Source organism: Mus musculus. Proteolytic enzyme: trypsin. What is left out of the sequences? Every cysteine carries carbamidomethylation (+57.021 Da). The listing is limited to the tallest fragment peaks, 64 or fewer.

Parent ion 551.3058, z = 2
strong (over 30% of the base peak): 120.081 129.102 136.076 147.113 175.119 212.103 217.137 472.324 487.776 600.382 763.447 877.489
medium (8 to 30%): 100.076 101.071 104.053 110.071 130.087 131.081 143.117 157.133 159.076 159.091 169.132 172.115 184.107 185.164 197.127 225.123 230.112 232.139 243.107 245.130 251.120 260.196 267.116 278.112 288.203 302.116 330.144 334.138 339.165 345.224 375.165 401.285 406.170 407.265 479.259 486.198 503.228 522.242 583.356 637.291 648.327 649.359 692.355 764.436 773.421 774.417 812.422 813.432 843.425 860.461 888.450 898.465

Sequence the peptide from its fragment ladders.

Charge 2+ and m/z 551.3058 put the neutral mass of the precursor at 1100.597 Da.

Series: y; read from: C-terminus; start: water plus a proton (19.018):
y1 175.119: +156.101 = R
y2 288.203: +113.084 = L/I
y3 401.285: +113.082 = L/I
y4 472.324: +71.039 = A
y5 600.382: +128.058 = Q
y6 763.447: +163.065 = Y
y7 877.489: +114.042 = N
Final y -> MH+: 224.12 = a stretch that the mass alone does not identify

b series, read from the N-terminus, starting from a proton (1.007):
b? 225.123: +224.116 = a stretch that the mass alone does not identify
b? 339.165: +114.042 = N

These singly charged ions give only part of the sequence: <gap 224.116>NYQALLR. Read L as L or I.

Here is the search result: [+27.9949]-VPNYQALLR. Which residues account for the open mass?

The gap of 224.116 is [+27.9949]-VP, calculated 224.116.
The peptide's calculated mass is 1100.598 Da.

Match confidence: good
Ions assigned: {"100.08": "a1", "101.07": "Imm-Q", "136.08": "Imm-Y", "175.12": "y1", "184.11": "internal-PN-CO", "197.13": "a2", "212.10": "internal-PN", "225.12": "b2", "278.11": "internal-NY", "288.20": "y2", "339.17": "b3", "375.17": "internal-PNY", "401.29": "y3", "406.17": "internal-NYQ", "472.32": "y4", "479.26": "y8-NH3++", "487.78": "y8++", "583.36": "y5-NH3", "600.38": "y5", "763.45": "y6", "860.46": "y7-NH3", "877.49": "y7"}